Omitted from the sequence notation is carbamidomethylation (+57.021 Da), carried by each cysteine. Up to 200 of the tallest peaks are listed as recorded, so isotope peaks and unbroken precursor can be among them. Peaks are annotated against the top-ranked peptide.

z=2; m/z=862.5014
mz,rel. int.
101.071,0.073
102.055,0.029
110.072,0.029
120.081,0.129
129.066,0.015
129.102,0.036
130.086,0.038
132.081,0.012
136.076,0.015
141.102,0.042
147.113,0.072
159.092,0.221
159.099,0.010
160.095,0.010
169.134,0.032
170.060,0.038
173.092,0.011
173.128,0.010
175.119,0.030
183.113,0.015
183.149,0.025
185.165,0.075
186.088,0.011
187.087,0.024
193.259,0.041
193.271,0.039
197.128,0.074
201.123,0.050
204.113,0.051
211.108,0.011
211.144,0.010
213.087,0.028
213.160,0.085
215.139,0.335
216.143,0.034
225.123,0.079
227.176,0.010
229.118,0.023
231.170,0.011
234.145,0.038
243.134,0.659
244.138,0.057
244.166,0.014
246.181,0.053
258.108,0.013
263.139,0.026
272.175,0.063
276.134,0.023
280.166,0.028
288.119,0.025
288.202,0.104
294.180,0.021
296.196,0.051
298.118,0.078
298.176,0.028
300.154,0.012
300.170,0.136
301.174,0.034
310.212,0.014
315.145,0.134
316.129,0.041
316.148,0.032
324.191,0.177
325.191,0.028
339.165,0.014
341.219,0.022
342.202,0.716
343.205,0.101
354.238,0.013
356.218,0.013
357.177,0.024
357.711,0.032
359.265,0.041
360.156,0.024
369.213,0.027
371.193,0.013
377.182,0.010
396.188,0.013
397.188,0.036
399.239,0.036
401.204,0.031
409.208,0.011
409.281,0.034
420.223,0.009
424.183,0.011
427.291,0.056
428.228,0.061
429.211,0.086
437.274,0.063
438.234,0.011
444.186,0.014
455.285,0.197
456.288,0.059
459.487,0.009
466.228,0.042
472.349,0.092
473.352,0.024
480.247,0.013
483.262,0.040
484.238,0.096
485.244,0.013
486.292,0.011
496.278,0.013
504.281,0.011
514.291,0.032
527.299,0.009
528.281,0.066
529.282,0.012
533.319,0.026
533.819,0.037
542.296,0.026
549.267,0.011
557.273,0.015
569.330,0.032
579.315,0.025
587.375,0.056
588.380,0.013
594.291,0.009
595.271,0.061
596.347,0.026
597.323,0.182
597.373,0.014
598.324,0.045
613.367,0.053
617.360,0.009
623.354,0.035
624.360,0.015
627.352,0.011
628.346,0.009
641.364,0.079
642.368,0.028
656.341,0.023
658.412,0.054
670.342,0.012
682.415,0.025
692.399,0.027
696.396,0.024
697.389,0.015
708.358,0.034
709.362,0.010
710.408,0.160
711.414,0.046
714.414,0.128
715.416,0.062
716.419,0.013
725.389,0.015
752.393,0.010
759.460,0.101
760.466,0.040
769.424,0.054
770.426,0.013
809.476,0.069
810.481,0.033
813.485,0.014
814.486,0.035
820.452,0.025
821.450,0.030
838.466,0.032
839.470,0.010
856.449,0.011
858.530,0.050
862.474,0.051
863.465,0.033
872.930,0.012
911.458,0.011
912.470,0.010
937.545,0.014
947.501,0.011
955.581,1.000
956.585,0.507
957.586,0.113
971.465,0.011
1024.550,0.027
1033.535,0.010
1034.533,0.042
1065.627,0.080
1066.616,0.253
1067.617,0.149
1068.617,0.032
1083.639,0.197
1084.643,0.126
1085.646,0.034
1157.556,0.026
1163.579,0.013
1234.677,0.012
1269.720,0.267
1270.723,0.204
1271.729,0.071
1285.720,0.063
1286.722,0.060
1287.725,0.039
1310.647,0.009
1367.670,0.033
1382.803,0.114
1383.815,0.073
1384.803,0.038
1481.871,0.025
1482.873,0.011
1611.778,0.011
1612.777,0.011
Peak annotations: 147.11 y(1); 246.18 y(2); 359.27 y(3); 472.35 y(4); 587.38 y(5); 658.41 y(6); 759.46 y(7); 858.53 y(8); 955.58 y(9); 1083.64 y(10); 1269.72 y(11); 1382.80 y(12); 1481.87 y(13); 243.13 b(2); 342.20 b(3); 455.29 b(4); 641.36 b(5); 769.42 b(6); 129.10 y(1)-H2O; 130.09 y(1)-NH3; 1065.63 y(10)-H2O; 1066.62 y(10)-NH3; 533.32 y(10)-H2O^2; 225.12 b(2)-H2O; 324.19 b(3)-H2O; 437.27 b(4)-H2O; 623.35 b(5)-H2O; 752.39 b(6)-NH3; 102.06 a(1); 215.14 a(2); 427.29 a(4); 613.37 a(5); 169.13 internal PV-CO; 173.09 internal TA; 173.13 internal VT-CO; 183.11 internal VT-H2O; 185.17 internal IV-CO; 197.13 internal PV; 201.12 internal VT; 213.16 internal IV; 227.18 internal LI; 229.12 internal DL; 272.18 internal LW-CO; 280.17 internal PVT-H2O; 288.12 internal TAD; 298.18 internal PVT; 300.15 internal ADL; 300.17 internal LW; 315.15 internal WQ; 369.21 internal PVTA; 399.24 internal VLW; 401.20 internal TADL; 428.23 internal LWQ; 484.24 internal PVTAD; 527.30 internal VLWQ; 597.32 internal PVTADL; 101.07 immonium Q; 159.09 immonium W; 160.10 immonium W isotope; 216.14 a(2) isotope; 244.14 b(2) isotope; 301.17 internal LW isotope; 316.15 internal WQ isotope; 325.19 b(3)-H2O isotope; 343.21 b(3) isotope; 456.29 b(4) isotope; 473.35 y(4) isotope; 485.24 internal PVTAD isotope; 588.38 y(5) isotope; 598.32 internal PVTADL isotope; 624.36 b(5)-H2O isotope; 642.37 b(5) isotope; 760.47 y(7) isotope; 770.43 b(6) isotope; 956.59 y(9) isotope; 957.59 y(9) 2nd isotope; 1067.62 y(10)-NH3 isotope; 1068.62 y(10)-NH3 2nd isotope; 1084.64 y(10) isotope; 1085.65 y(10) 2nd isotope; 1270.72 y(11) isotope; 1271.73 y(11) 2nd isotope; 1383.82 y(12) isotope; 1482.87 y(13) isotope
Peptide: EIVLWQPVTADLIVK, probability 0.99
Monoisotopic mass: 1722.9920 Da | Precursor mass error: -2.2 ppm | Intensity explained: 72% | From protein: Carboxypeptidase B2 (CPB2, Q96IY4) | Residues: 50-64 | Observed mass: 1722.988 Da

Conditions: This sample is of Homo sapiens origin. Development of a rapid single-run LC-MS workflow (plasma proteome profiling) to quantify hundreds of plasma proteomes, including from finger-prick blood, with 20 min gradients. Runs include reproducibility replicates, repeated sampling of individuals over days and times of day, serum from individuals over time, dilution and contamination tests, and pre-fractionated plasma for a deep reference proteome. The sample: extract: depleted plasma, basic reversed-phase peptide fraction; fraction: 5. The spectra were recorded with HCD fragmentation.